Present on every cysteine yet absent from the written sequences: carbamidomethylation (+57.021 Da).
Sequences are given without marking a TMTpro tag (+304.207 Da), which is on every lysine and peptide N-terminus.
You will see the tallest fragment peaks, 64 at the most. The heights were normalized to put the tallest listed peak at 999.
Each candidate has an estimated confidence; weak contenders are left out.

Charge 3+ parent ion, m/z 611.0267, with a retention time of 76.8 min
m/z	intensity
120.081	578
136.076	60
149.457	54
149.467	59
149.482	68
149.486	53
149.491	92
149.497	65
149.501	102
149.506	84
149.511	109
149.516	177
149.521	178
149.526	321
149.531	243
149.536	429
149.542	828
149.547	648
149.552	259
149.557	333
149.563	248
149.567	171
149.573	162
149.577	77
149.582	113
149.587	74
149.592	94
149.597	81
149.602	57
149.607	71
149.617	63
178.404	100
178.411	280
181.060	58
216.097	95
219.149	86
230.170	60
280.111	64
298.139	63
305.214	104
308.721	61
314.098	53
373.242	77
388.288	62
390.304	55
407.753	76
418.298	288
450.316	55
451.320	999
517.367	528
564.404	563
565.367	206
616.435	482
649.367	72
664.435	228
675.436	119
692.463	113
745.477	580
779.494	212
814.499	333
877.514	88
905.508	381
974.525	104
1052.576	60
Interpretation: LVVECFSQLK
Estimated confidence: 0.99
Mods: only the fixed ones
Chemical formula: C71[13C]14H141N15[15N]4O22S
Matched intensity: 41%
Backbone bonds with an ion: 9 of 9
Order taken from the database: none
Fragment matches: 120.081 [imm. F], 305.214 [whole tag], 390.304 [a1], 418.298 [b1], 451.320 [y1], 517.367 [b2], 564.404 [y2], 616.435 [b3], 675.436 [y3-NH3], 692.463 [y3], 745.477 [b4], 779.494 [y4], 877.514 [a5], 905.508 [b5], 1052.576 [b6]

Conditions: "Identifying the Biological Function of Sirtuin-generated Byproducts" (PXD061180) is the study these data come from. Species sampled: Homo sapiens. Experimental condition: strain: HCT116; material: cell lysate; extract: soluble fraction after 48-58 °C heat gradient; multiplexed treatments: water control, O-acetyl-ADP-ribose, ADP-ribose, nicotinamide, NAD, AMP (1 mM each). For digestion, trypsin was used. The fragmentation method was HCD, and the measurements were made on Orbitrap Fusion Lumos.